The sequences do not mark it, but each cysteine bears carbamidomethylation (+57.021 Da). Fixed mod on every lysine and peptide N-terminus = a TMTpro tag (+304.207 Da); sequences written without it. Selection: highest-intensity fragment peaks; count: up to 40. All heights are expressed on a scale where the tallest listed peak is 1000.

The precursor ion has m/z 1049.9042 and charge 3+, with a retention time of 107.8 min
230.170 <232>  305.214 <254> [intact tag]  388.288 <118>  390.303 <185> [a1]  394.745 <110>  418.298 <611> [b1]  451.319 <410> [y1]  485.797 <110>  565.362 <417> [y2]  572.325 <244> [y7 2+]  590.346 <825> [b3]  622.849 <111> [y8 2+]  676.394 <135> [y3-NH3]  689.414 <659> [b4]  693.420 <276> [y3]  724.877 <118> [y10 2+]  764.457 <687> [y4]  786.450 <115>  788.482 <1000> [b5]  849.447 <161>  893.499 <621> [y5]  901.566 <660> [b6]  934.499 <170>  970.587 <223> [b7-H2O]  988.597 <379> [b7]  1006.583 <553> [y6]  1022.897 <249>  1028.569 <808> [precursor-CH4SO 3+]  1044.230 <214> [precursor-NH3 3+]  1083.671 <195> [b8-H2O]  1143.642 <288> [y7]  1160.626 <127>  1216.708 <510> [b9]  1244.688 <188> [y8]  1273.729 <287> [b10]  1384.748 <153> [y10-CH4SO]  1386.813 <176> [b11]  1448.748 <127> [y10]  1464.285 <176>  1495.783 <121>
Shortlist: {"IGDVVLSIDGINAQGM[Oxidation]THLEAQNK": 0.99}
Mods: oxidation on M16 | Formula: C123[13C]14H229N33[15N]4O44S | Error: +0.5 ppm | Cleavages seen: 18 of 23 | Protein match: PDZ and LIM domain protein 5 (PDLIM5, Q96HC4) | Position in protein: 46-69 | Precursor neutral mass: 3146.691 Da | Order taken from the database: G2-D3, I8-D9, N12-Q14, G15-M16

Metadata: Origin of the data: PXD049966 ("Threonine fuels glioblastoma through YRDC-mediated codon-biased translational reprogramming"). Organism: Homo sapiens. The peptides result from digestion with trypsin. MS instrument: Orbitrap Fusion Lumos | fragmentation: HCD.